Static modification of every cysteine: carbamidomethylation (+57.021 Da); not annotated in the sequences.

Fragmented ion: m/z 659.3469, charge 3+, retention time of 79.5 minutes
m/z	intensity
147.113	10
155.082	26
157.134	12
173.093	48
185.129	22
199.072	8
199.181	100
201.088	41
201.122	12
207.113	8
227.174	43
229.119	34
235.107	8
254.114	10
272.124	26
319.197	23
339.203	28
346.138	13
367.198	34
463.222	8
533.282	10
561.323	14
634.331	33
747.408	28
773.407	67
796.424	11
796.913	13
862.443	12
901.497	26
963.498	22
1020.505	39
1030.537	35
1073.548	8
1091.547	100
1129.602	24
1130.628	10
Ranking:
1. EAALVESFVEKPDLETAK [high]
Modified residues: none
Precursor mass error: +2.0 ppm
Bonds covered: 10 of 17
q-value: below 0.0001
Order not fixed by the main ion series: E1-A2, V5-F8, P12-D13, L14-E15, T16-A17
Identified fragments:
y7: 773.407
a2: 173.093
b2: 201.088
y9: 1030.537
b4-H2O: 367.198
b3: 272.124
y8: 901.497
y10: 1129.602
y3: 319.197
y5: 561.323
y2-NH3: 201.122
y14^2: 796.424
y1: 147.113
b3-H2O: 254.114
VESF internal: 463.222
Looks chimeric with: LLAGTDITWTAR, 2+, precursor 659.36. Ions: b2 227.174, y4 533.282, y5 634.331, y7 862.443, y9 1020.505, y10 1091.547

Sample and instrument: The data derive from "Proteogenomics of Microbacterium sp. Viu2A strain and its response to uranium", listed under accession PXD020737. The sample material stems from Microbacterium sp. Shotgun proteomics of the bacterium Microbacterium sp. Viu2A exposed to 10 µM uranyl nitrate versus an unexposed control. Cells were sampled 30 min, 4 h and 24 h after exposure, and proteins were identified against a database derived from the strain's complete genome. Experimental condition: strain: Viu2A. enzyme=trypsin. The spectra were recorded on Q Exactive HF.